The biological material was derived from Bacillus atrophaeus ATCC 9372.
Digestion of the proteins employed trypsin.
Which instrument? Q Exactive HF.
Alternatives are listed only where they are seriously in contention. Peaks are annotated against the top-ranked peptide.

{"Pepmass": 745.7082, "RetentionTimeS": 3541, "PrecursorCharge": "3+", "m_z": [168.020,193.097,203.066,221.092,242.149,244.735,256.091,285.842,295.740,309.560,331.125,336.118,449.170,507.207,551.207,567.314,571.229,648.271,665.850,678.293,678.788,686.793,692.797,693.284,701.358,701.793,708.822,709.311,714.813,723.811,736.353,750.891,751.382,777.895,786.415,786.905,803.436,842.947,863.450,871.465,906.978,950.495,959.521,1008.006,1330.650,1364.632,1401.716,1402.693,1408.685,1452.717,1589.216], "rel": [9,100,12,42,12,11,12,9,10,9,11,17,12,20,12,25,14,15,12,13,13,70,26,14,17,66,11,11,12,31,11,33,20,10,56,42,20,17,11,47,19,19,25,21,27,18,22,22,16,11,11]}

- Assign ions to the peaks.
  - y4, 567.314
- y6 +HV, 803.436
- y8 +GV, 959.521
- y11 +NEQ, 1330.650
- y11++, 665.850
- y12 +A, 1401.716
- y12++, 701.358
- y13++ +V, 750.891
- y14++ +A, 786.415
- y15++ +I, 842.947
- y16++ +G, 871.465
- y17++ +A, 906.978
- y18++ +S, 950.495
- y19++ +D, 1008.006
- b2 +GY, 221.092
- b3 +D, 336.118
- b6 +SAG, 551.207
- y14-NH3++, 777.895
- a2, 193.097
- internal DS, 203.066
- internal AGI, 242.149
- internal DSAG, 331.125

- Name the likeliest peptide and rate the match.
  GYDSAGIAVANEQGVHVYKEK [secure, 99%]

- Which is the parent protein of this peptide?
  Glutamine--fructose-6-phosphate aminotransferase [isomerizing] (glmS, A0ABM5M438), residues 28 to 48.

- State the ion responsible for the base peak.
  Identity of m/z 193.097: a2 - the first 2 residues (GY), charge 1+, minus CO.

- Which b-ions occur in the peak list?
  b2, b3 and b6.